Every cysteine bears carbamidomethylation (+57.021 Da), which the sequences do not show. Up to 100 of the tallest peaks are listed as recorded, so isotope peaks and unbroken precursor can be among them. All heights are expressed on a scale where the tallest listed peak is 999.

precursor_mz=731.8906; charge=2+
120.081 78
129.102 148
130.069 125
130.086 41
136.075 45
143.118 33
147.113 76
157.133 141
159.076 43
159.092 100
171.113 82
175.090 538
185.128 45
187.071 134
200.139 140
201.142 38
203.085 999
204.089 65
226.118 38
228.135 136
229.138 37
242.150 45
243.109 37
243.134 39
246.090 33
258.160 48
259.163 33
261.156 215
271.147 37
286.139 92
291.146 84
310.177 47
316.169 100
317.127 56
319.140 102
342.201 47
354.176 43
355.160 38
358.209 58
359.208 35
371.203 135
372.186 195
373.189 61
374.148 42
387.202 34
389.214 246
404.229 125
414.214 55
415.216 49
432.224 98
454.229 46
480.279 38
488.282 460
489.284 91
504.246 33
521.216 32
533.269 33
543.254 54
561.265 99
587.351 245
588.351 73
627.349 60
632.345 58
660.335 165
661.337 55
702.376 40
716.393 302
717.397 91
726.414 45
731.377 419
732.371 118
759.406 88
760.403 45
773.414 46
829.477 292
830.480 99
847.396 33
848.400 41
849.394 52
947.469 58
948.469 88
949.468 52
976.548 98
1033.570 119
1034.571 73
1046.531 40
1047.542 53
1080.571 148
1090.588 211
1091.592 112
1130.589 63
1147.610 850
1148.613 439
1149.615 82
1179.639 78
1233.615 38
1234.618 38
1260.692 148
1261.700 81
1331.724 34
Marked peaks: imm. F (120.08) | y1-H2O (129.10) | y1-NH3 (130.09) | int IG-CO (143.12) | y1 (147.11) | int AI-CO (157.13) | int IG (171.11) | a2 (175.09) | int AI (185.13) | int VQ-CO (200.14) | int VQ-CO M+1 (201.14) | b2 (203.09) | b2 M+1 (204.09) | int VQ (228.14) | int VQ M+1 (229.14) | int AIG (242.15) | int QN (243.11) | int LE (243.13) | y2 (261.16) | b3 (316.17) | int GGGF (319.14) | int LEV (342.20) | y3-H2O (371.20) | y3-NH3 (372.19) | y3-NH3 M+1 (373.19) | y3 (389.21) | y4 (488.28) | y4 M+1 (489.28) | y5 (587.35) | y5 M+1 (588.35) | y6 (716.39) | y6 M+1 (717.40) | y7 (829.48) | y7 M+1 (830.48) | y8 (976.55) | y9 (1033.57) | y9 M+1 (1034.57) | y10 (1090.59) | y10 M+1 (1091.59) | y11-NH3 (1130.59) | y11 (1147.61) | y11 M+1 (1148.61) | y11 M+2 (1149.62) | y12 (1260.69) | y12 M+1 (1261.70) | y13 (1331.72)
First choice: MAIGGGFLEVVQNK [0.99]
Modified residues: none; Elemental formula: C65H107N17O19S; Precursor mass error: +1.1 ppm; Matched intensity: 68%; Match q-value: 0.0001; From protein: ATP synthase epsilon chain (atpC, A0A857DL84); Location: 62-75; Taxon: Dehalobacter restrictus; Precursor neutral mass: 1461.767 Da; Residues whose order the peaks leave open: none

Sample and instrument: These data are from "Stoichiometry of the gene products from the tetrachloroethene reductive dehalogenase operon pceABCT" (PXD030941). The sample analysed here came from Dehalobacter restrictus. Protease used: trypsin. Instrument: Orbitrap Exploris 480; fragmentation: HCD.